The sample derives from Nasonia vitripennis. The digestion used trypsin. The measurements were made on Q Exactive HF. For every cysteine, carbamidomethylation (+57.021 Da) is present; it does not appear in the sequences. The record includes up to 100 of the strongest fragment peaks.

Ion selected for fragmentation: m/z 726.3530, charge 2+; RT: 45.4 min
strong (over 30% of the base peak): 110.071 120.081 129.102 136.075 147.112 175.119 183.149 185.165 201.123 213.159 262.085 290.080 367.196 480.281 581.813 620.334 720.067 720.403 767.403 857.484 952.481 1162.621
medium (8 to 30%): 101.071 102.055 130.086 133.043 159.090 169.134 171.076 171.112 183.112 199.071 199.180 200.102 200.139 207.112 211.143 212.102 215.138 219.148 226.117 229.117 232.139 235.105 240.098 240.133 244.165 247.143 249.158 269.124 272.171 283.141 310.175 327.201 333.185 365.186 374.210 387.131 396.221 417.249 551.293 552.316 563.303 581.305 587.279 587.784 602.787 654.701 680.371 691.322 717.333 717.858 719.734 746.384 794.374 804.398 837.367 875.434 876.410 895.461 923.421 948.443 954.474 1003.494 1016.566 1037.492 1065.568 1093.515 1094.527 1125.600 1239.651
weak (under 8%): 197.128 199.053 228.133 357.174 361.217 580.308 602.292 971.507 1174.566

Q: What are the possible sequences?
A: CEPLGQSVGYSVR 0.99

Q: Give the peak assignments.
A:
y11 1162.621
y9 952.481
y11^2 581.813
imm(Y) 136.075
y1 175.119
a2 262.085
b2 290.080
y7 767.403
y5 581.305
y10 1065.568
y6 680.371
imm(Q) 101.071
a1 133.043
int PLGQ 396.221
y8 895.461
b3 387.131
imm(E) 102.055
y3 361.217
Likely also present: VEQGLEDQFATGR, charge 2, m/z 725.35; its peaks: b2 229.117, y2 232.139, y3 333.185, b3 357.174, y5 551.293, y7 794.374, y8 923.421